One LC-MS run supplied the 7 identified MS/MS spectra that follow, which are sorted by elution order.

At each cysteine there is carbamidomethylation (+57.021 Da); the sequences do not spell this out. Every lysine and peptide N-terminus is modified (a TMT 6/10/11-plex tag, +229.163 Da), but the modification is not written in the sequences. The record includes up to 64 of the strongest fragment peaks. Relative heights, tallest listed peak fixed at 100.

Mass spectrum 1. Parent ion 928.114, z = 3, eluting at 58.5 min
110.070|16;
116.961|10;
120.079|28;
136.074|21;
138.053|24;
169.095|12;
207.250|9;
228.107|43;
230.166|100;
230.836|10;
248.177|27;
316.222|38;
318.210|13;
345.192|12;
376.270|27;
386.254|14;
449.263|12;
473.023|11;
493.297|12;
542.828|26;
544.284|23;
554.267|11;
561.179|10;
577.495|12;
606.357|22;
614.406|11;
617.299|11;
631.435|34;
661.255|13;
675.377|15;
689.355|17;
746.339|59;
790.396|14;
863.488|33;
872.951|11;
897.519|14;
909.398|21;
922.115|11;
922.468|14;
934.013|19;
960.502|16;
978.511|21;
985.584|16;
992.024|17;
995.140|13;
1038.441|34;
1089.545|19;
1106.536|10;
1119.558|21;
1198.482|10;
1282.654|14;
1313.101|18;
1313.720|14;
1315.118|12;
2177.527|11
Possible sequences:
  DQSGEYECSALNDVAAPDVRK (confidence 0.99)
From protein: Opioid binding protein/cell adhesion molecule-like (Opcml, G5E8G3)
Peaks accounted for: y1 +K 376.270, y3 +VR 631.435, y3²⁺ 316.222, y7 985.584, y7²⁺ 493.297, y8²⁺ +V 542.828, y10 +ND 1313.720, y14²⁺ 872.951, b1 +D 345.192, b4 +QSG 617.299, b5 +E 746.339, b6 +Y 909.398, b7 +E 1038.441, y3-NH3 614.406, y6-NH3 897.519, y6-NH3²⁺ 449.263, prec-H2O³⁺ 922.115, Y immonium 136.074, intact tag 230.166

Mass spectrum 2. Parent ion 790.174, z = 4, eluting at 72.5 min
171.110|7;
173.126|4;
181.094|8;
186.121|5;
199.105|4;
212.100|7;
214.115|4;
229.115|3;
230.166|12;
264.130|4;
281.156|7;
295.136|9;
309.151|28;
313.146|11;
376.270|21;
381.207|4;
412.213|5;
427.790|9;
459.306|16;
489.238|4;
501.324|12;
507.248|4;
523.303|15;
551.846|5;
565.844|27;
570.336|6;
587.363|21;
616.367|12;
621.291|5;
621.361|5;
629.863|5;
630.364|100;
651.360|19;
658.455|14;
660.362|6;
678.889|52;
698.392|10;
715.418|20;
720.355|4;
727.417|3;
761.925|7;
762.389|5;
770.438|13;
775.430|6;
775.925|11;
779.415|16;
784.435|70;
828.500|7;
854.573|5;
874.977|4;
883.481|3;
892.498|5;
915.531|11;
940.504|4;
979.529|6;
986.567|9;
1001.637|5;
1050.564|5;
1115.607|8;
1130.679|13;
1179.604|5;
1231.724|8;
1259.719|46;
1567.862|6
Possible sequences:
  AKPVFEEPPNPTNVEASLQQM[+15.9949]K (confidence 0.99)
From protein: Tropomodulin-2 (Tmod2, Q9JKK7)
Peaks accounted for: y1 +K 376.270, y2 +M[+15.9949] 523.303, y3 +Q 651.360, y4 +Q 779.415, y5 +L 892.498, y6 +S 979.529, y7 +A 1050.564, y8 +E 1179.604, b2 +AK 658.455, b4 +PV 854.573, b4²⁺ 427.790, b5 +F 1001.637, b5²⁺ 501.324, b6 +E 1130.679, b6²⁺ 565.844, b7 +E 1259.719, b7²⁺ 630.364, b8²⁺ +P 678.889, b9²⁺ +P 727.417, b10 +N 1567.862, b10²⁺ 784.435, b12²⁺ +PT 883.481, b13²⁺ +N 940.504, y2-CH4SO 459.306, y3-CH4SO 587.363, y4-CH4SO 715.418, y4-NH3 762.389, y5-CH4SO 828.500, y6-CH4SO 915.531, y7-CH4SO 986.567, y8-CH4SO 1115.607, b7-H2O²⁺ 621.361, b10-H2O²⁺ 775.430, b10-NH3²⁺ 775.925, b12-NH3²⁺ 874.977, a7 1231.724, internal PT-CO 171.110, internal PT-H2O 181.094, internal NV-CO 186.121, internal PT 199.105, internal PN 212.100, internal NV 214.115, internal VE 229.115, internal NPT-H2O 295.136, internal PPN 309.151, internal NPT 313.146, internal PTNV 412.213, internal PPNPT 507.248, internal PPNPTN 621.291, intact tag 230.166

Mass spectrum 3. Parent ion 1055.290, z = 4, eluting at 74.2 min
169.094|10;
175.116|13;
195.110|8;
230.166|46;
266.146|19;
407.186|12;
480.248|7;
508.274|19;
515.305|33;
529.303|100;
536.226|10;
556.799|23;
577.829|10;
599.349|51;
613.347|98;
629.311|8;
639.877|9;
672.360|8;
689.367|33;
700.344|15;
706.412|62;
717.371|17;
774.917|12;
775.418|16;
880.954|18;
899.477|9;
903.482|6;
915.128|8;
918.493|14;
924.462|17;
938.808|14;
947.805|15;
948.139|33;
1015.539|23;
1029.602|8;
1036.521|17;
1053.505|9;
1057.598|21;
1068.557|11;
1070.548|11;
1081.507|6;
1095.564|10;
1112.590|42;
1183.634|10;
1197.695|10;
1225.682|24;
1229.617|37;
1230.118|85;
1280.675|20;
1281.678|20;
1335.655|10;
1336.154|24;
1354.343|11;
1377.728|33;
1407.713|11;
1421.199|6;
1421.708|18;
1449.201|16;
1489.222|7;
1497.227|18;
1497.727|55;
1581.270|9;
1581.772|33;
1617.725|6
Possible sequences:
  GGGGGGGAKPAPPEPDYRPPAPCPAAPPAPPPDILAAYR (confidence 0.90)
From protein: Src homology 2 domain containing F (Shf, A2AQ87)
Peaks accounted for: y1 +R 175.116, y4 +AAY 480.248, y6 +IL 706.412, y8 +PD 918.493, y9 +P 1015.539, y9²⁺ 508.274, y10 +P 1112.590, y10²⁺ 556.799, y11 +A 1183.634, y12 +P 1280.675, y13 +P 1377.728, y13²⁺ 689.367, y23²⁺ 1229.617, y25²⁺ +PD 1335.655, y28²⁺ +PPE 1497.227, y30²⁺ +PA 1581.270, b7 629.311, b8 +A 700.344, b9 +K 1057.598, b9²⁺ 529.303, b10²⁺ +P 577.829, b11 +A 1225.682, b11²⁺ 613.347, b14²⁺ +PPE 774.917, b16²⁺ +PD 880.954, b26²⁺ 1421.199, b26³⁺ 947.805, y10-NH3 1095.564, a9 1029.602, a11 1197.695, internal PA 169.094, internal PP 195.110, internal PAP 266.146, internal PPPD 407.186, internal PPEPD 536.226, intact tag 230.166, b14²⁺+i 775.418, b26³⁺+i 948.139, y23²⁺+i 1230.118, y12+i 1281.678, y25²⁺+i 1336.154, b26²⁺+i 1421.708, y28²⁺+i 1497.727

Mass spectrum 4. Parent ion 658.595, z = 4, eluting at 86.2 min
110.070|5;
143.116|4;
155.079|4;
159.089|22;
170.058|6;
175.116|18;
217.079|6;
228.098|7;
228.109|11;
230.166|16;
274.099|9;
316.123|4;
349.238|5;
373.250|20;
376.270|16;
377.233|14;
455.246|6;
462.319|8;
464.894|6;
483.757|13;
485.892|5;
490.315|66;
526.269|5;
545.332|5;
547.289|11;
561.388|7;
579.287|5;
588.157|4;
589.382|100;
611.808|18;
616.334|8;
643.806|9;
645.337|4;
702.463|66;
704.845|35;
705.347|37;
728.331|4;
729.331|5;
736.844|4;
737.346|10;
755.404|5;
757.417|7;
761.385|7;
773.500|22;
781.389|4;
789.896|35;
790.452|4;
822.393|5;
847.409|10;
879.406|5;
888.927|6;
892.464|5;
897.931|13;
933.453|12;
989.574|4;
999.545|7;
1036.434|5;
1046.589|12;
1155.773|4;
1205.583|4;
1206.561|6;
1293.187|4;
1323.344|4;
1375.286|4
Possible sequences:
  FLVLATDGLWETM[+15.9949]HRQDVVR (confidence 0.99)
From protein: [Pyruvate dehydrogenase [acetyl-transferring]]-phosphatase 1, mitochondrial (Pdp1, Q3UV70)
Peaks accounted for: y1 +R 175.116, y3 +VV 373.250, y5 +QD 616.334, y7²⁺ +HR 455.246, y9²⁺ +TM[+15.9949] 579.287, y10²⁺ +E 643.806, y11²⁺ +W 736.844, y14²⁺ +DGL 879.406, b1 +F 377.233, b2 +L 490.315, b3 +V 589.382, b4 +L 702.463, b5 +A 773.500, b7 +TD 989.574, b8 +G 1046.589, y6-NH3 755.404, y7-NH3 892.464, y9-CH4SO²⁺ 547.289, y10-CH4SO²⁺ 611.808, y11-CH4SO²⁺ 704.845, y11-NH3²⁺ 728.331, y14-CH4SO²⁺ 847.409, a1 349.238, a2 462.319, a3 561.388, internal TD 217.079, internal TDG 274.099, internal WE 316.123, H immonium 110.070, W immonium 159.089, intact tag 230.166, y11-CH4SO²⁺+i 705.347

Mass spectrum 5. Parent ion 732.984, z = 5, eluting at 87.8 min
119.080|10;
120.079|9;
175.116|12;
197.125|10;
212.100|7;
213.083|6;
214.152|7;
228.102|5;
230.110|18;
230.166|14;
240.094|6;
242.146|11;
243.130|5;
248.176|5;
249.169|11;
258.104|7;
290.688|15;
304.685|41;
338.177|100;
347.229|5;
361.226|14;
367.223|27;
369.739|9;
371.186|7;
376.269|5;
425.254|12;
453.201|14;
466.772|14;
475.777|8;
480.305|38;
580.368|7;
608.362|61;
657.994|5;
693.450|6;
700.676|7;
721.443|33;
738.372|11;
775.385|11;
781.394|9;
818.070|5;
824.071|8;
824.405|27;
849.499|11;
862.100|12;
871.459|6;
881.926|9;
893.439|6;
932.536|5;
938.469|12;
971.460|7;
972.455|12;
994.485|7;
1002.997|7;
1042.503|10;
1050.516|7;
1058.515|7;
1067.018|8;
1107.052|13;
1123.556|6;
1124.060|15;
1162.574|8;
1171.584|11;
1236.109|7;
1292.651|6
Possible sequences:
  HLQLQTQLEQLQEETFRLEAAKDDYR (confidence 0.99)
From protein: Protein Hook homolog 3 (Hook3, Q8BUK6)
Peaks accounted for: y1 +R 175.116, y2 +Y 338.177, y3 +D 453.201, y14³⁺ 657.994, y15²⁺ +Q 1050.516, y15³⁺ 700.676, y16²⁺ +L 1107.052, y16³⁺ 738.372, y18³⁺ +EQ 824.071, b1 +H 367.223, b2 +L 480.305, b3 +Q 608.362, b3²⁺ 304.685, b4 +L 721.443, b4²⁺ 361.226, b5 +Q 849.499, b5²⁺ 425.254, b6²⁺ +T 475.777, y9-NH3 1292.651, y17-NH3²⁺ 1162.574, b6-H2O 932.536, b6-H2O²⁺ 466.772, a3 580.368, a4 693.450, internal QT-H2O 212.100, internal LQ-CO 214.152, internal QT 230.110, internal EQ-H2O 240.094, internal LQ 242.146, internal LE 243.130, internal EQ 258.104, internal QLE 371.186, F immonium 120.079, intact tag 230.166

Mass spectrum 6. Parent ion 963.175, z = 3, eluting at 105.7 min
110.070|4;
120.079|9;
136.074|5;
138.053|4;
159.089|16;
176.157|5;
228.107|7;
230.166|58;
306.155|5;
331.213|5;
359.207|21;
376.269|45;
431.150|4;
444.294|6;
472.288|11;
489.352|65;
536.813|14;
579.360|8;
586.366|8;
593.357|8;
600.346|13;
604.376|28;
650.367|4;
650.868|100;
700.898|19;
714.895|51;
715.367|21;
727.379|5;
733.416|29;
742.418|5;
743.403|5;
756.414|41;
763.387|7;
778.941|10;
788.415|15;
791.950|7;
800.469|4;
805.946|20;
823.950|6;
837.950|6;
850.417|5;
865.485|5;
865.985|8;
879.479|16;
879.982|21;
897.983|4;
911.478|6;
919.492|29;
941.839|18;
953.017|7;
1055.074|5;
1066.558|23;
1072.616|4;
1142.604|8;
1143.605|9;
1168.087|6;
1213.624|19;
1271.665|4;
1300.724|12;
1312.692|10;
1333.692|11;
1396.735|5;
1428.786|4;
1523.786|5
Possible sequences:
  EIQDKLDQM[+15.9949]VFFWEDIK (confidence 0.99)
From protein: Microtubule-actin cross-linking factor 1, isoforms 6/7 (Macf1, Q69ZZ9)
Peaks accounted for: y1 +K 376.269, y2 +I 489.352, y3 +D 604.376, y4 +E 733.416, y5 +W 919.492, y6 +F 1066.558, y7 +F 1213.624, y8 +V 1312.692, b1 +E 359.207, b2 +I 472.288, b3 +Q 600.346, b4 +D 715.367, b5 +K 1072.616, b5²⁺ 536.813, b6²⁺ +L 593.357, b7 +D 1300.724, b7²⁺ 650.868, b8 +Q 1428.786, b8²⁺ 714.895, b9²⁺ +M[+15.9949] 788.415, b10²⁺ +V 837.950, b11²⁺ +F 911.478, y3-H2O 586.366, y10-CH4SO 1523.786, a1 331.213, a2 444.294, prec-CH4SO³⁺ 941.839, internal WED 431.150, F immonium 120.079, W immonium 159.089, intact tag 230.166

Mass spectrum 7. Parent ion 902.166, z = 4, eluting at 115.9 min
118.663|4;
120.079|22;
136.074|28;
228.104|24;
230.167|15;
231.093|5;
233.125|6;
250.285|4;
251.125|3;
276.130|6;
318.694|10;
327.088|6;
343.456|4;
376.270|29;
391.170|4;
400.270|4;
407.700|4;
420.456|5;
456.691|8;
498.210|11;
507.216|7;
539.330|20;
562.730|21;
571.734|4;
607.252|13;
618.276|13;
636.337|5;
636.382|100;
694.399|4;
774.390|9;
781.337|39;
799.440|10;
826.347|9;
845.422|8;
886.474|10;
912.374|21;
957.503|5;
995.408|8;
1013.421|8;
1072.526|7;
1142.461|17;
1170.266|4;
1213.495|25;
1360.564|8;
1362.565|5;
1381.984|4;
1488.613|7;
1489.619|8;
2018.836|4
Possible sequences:
  GCGGGYMTEAFQYIIDNGGIEADASYPYK (confidence 0.90)
From protein: Cathepsin S (Ctss, O70370)
Peaks accounted for: y1 +K 376.270, y2 +Y 539.330, y3 +P 636.382, y3²⁺ 318.694, y4 +Y 799.440, y5 +S 886.474, y6 +A 957.503, y7 +D 1072.526, b5 618.276, b6 +Y 781.337, b7 +M 912.374, b8 +T 1013.421, b9 +E 1142.461, b10 +A 1213.495, b11 +F 1360.564, b12 +Q 1488.613, b8-H2O 995.408, internal TE 231.093, internal FQ 276.130, F immonium 120.079, Y immonium 136.074, intact tag 230.167, b12+i 1489.619

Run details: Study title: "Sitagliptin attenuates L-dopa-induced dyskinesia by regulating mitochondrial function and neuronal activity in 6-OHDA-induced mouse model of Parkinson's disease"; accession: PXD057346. Sample source (organism): Mus musculus. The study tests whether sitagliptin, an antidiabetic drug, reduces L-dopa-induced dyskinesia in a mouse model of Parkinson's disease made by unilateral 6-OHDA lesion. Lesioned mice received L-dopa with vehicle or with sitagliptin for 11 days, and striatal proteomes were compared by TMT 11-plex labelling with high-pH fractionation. The sample: run type: fraction series; material: striatum; mixed conditions: vehicle + L-dopa and sitagliptin + L-dopa; fraction: fraction 03. Cleaved with trypsin. Acquired on Orbitrap Exploris 240 with HCD.